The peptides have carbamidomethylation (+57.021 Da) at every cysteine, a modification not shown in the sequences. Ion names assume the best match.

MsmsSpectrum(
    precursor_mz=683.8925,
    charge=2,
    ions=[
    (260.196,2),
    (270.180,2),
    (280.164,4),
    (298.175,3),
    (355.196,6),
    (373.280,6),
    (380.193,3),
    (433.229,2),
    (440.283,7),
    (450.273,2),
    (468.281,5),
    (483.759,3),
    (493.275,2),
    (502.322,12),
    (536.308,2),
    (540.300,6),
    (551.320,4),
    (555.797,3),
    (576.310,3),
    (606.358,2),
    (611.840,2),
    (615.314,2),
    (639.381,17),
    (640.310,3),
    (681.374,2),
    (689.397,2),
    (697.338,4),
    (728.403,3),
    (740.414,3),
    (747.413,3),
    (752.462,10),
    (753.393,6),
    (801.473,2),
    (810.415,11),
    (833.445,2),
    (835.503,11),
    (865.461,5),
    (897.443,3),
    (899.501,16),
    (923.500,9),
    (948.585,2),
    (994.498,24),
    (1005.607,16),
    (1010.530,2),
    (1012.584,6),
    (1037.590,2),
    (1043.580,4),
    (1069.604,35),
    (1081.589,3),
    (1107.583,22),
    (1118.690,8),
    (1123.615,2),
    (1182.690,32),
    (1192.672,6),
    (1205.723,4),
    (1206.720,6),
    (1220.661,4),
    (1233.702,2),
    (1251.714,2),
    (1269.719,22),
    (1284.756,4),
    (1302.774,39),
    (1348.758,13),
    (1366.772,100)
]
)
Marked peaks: 1366.772 = prec, 1069.604 = y9, 1182.690 = y10, 994.498 = b9, 1107.583 = b10, 1269.719 = y11, 639.381 = y5, 899.501 = y7, 1005.607 = y9-CH4SO, 502.322 = y4, 835.503 = y7-CH4SO, 752.462 = y6, 1118.690 = y10-CH4SO, 440.283 = a5, 1012.584 = y8, 373.280 = y3, 1192.672 = a11, 355.196 = b4, 468.281 = b5, 865.461 = b8, 1043.580 = b10-CH4SO, 280.164 = b3-H2O, 551.320 = b6-CH4SO, 1220.661 = b11, 1205.723 = y11-CH4SO, 380.193 = internal LHE, 298.175 = b3, 728.403 = b7, 450.273 = b5-H2O, 615.314 = b6, 1251.714 = y11-H2O, 493.275 = internal LHEL, 260.196 = y2, 433.229 = b8^2, 270.180 = a3, 948.585 = y8-CH4SO
Suggested sequence: PSIGIM(+15.99)LHELIK, probability 0.99
Molecular formula: C62H107N15O17S; Theoretical neutral mass: 1365.7690 Da; Precursor mass error: +1.1 ppm; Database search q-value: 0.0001; Source protein: Uridine phosphorylase 1 (Upp1, P52624); Protein's organism: Mus musculus; Peptide ends: one end was not made by the enzyme

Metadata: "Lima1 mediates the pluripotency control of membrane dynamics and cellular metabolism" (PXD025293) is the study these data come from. The analysed material came from Mus musculus. Experimental condition: treatment: proximity-dependent biotinylation of Lima1 interactors; extract: anti-biotin antibody enrichment of biotinylated peptides. Enzyme used for proteolysis: trypsin. The mass spectrometer was timsTOF Pro. Processing: isotope clusters collapsed and converted to charge 1; other peaks left as measured.